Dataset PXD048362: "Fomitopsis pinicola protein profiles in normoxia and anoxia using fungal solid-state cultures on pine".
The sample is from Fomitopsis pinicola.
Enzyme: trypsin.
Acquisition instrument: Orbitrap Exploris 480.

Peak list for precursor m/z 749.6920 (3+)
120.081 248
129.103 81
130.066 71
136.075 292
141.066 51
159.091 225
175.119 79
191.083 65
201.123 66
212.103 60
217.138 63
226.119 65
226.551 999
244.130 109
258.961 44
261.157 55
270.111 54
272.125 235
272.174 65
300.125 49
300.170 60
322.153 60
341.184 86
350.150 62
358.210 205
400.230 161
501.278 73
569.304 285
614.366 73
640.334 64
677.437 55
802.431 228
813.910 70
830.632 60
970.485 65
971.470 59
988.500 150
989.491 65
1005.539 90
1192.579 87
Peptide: DGVYWLFASHTSGWAPNPNK
How sure: 0.90
Alternative assignments: nothing close
Formula: C105H143N27O29; Mass error: -0.1 ppm; Share of listed intensity explained: 40%; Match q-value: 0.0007; Stretches of unproven order: D1-V3, Y4-W5, L6-T11, S12-W14, P16-N17, N19-K20
Identified fragments: {"y2": 261.157, "y3": 358.210, "y5": 569.304, "y6": 640.334, "y9": 970.485, "y15++": 813.910, "b3": 272.125, "y1-H2O": 129.103, "y3-NH3": 341.184, "a3": 244.130, "imm F": 120.081, "imm Y": 136.075, "imm W": 159.091}